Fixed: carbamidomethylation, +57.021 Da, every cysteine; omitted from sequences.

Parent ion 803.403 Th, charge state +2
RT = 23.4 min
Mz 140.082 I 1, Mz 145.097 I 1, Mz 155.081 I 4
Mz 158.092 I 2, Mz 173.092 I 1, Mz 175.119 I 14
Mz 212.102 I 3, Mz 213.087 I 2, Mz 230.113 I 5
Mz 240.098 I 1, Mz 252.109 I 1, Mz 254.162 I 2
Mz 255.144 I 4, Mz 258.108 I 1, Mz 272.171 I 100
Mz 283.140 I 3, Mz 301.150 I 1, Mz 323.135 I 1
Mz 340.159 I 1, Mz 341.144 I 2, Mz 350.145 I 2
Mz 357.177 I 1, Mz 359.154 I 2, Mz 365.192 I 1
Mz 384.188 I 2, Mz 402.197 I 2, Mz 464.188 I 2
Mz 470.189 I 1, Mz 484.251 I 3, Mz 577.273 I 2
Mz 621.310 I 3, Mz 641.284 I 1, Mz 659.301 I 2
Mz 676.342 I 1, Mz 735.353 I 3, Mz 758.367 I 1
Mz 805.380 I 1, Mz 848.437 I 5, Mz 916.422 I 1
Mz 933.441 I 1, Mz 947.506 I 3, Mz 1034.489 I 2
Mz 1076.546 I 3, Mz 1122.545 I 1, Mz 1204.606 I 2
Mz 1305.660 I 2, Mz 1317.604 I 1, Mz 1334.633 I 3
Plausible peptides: {"ATQTQEVLNHPDPR": 0.99}
Modified residues: none | Chemical formula: C67H108N22O24 | Theoretical neutral mass: 1604.7907 Da | Intensity explained: 93% | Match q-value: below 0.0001 | Precursor neutral mass: 1604.791 Da | Residues whose order the peaks leave open: A1-T2, P11-D12
Peak labels:
Mz 140.082 I 1 assignment none, Mz 145.097 I 1 assignment a2, Mz 155.081 I 4 assignment b2-H2O
Mz 158.092 I 2 assignment y1-NH3, Mz 173.092 I 1 assignment b2, Mz 175.119 I 14 assignment y1
Mz 212.102 I 3 assignment int. TQ-H2O, Mz 213.087 I 2 assignment int. PD, Mz 230.113 I 5 assignment int. TQ
Mz 240.098 I 1 assignment int. QE-H2O, Mz 252.109 I 1 assignment int. NH, Mz 254.162 I 2 assignment y2-H2O
Mz 255.144 I 4 assignment y2-NH3, Mz 258.108 I 1 assignment int. QE, Mz 272.171 I 100 assignment y2
Mz 283.140 I 3 assignment b3-H2O, Mz 301.150 I 1 assignment b3, Mz 323.135 I 1 assignment none
Mz 340.159 I 1 assignment none, Mz 341.144 I 2 assignment int. TQE-H2O, Mz 350.145 I 2 assignment int. HPD
Mz 357.177 I 1 assignment int. QEV, Mz 359.154 I 2 assignment int. TQE, Mz 365.192 I 1 assignment int. LNH
Mz 384.188 I 2 assignment b4-H2O, Mz 402.197 I 2 assignment b4, Mz 464.188 I 2 assignment int. NHPD
Mz 470.189 I 1 assignment none, Mz 484.251 I 3 assignment y4, Mz 577.273 I 2 assignment none
Mz 621.310 I 3 assignment y5, Mz 641.284 I 1 assignment b6-H2O, Mz 659.301 I 2 assignment b6
Mz 676.342 I 1 assignment none, Mz 735.353 I 3 assignment y6, Mz 758.367 I 1 assignment b7
Mz 805.380 I 1 assignment none, Mz 848.437 I 5 assignment y7, Mz 916.422 I 1 assignment none
Mz 933.441 I 1 assignment none, Mz 947.506 I 3 assignment y8, Mz 1034.489 I 2 assignment none
Mz 1076.546 I 3 assignment y9, Mz 1122.545 I 1 assignment b10, Mz 1204.606 I 2 assignment y10
Mz 1305.660 I 2 assignment y11, Mz 1317.604 I 1 assignment b12-NH3, Mz 1334.633 I 3 assignment b12

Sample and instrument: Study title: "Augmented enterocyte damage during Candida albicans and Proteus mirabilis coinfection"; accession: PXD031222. Organisms in this study: Candida albicans and Proteus mirabilis HI4320. Sample conditions: strain: HI4320; medium: KBM cell culture medium; treatment: none (unconditioned medium); time: 5 h. Peptides were generated by digestion with trypsin. The instrument used was Q Exactive HF.